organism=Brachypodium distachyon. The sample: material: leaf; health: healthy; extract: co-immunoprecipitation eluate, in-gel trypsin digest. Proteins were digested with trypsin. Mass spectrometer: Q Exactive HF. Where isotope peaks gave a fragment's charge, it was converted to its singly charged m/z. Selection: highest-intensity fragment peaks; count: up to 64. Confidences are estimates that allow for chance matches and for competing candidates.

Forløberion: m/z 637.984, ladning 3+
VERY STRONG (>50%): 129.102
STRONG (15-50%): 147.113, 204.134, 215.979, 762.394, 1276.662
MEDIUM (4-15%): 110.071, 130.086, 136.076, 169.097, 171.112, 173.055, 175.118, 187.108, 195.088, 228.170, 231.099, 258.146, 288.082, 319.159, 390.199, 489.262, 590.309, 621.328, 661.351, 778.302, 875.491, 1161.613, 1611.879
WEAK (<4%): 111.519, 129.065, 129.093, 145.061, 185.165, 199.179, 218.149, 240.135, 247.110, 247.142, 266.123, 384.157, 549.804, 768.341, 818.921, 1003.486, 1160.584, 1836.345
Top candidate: DGDEGGKHQLITATVADGK 0.99
Calculated mass: 1910.9334 Da; Matched intensity: 59%; Taxon: Brachypodium distachyon; Neutral mass: 1910.930 Da
Matched peaks: {"129.102": "y(1)-H2O", "762.394": "y(8)", "147.113": "y(1)", "204.134": "y(2)", "130.086": "y(1)-NH3", "288.082": "b(3)", "110.071": "immonium H", "173.055": "b(2)", "590.309": "y(6)", "319.159": "y(3)", "661.351": "y(7)", "187.108": "y(2)-NH3", "390.199": "y(4)", "489.262": "y(5)", "875.491": "y(9)", "778.302": "b(8)-H2O", "549.804": "y(11)-H2O++", "145.061": "a(2)"}